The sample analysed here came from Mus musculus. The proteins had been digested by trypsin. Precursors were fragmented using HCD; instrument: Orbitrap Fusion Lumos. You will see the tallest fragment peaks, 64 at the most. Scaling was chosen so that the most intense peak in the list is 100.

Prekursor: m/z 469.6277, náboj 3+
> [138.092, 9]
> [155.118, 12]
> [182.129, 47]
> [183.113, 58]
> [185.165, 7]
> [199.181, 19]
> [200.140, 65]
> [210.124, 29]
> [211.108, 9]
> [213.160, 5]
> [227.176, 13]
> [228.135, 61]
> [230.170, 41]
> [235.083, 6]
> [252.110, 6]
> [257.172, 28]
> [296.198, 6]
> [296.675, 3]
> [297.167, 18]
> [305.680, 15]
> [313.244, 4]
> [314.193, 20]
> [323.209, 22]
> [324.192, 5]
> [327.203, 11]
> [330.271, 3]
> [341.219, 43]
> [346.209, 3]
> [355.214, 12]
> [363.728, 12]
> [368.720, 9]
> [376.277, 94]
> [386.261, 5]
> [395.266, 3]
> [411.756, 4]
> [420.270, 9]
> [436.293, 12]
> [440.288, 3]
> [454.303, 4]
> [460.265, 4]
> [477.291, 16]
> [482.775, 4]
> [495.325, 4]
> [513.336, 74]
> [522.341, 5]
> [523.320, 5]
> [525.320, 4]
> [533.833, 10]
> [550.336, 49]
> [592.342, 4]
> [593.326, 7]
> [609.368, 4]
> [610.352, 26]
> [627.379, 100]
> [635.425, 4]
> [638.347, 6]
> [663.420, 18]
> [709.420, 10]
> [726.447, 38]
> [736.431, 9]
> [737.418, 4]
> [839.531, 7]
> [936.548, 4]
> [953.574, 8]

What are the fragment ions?
376.277 y_1, 513.336 y_2, 257.172 y_2^2, 627.379 y_3, 314.193 y_3^2, 726.447 y_4, 363.728 y_4^2, 839.531 y_5, 420.270 y_5^2, 953.574 y_6, 477.291 y_6^2, 533.833 y_7^2, 228.135 b_2, 341.219 b_3, 454.303 b_4, 495.325 y_2-H2O, 609.368 y_3-H2O, 610.352 y_3-NH3, 305.680 y_3-NH3^2, 709.420 y_4-NH3, 355.214 y_4-NH3^2, 411.756 y_5-NH3^2, 936.548 y_6-NH3, 525.320 y_7-NH3^2, 210.124 b_2-H2O, 211.108 b_2-NH3, 323.209 b_3-H2O, 324.192 b_3-NH3, 436.293 b_4-H2O, 550.336 b_5-H2O, 663.420 b_6-H2O, 200.140 a_2, 185.165 int(VI-CO), 199.181 int(II-CO), 213.160 int(VI), 227.176 int(II), 252.110 int(NH), 327.203 int(NLV), 440.288 int(VIIN), 230.170 whole tag

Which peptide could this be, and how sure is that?
* QVIINLVNHK[TMT6plex], 99%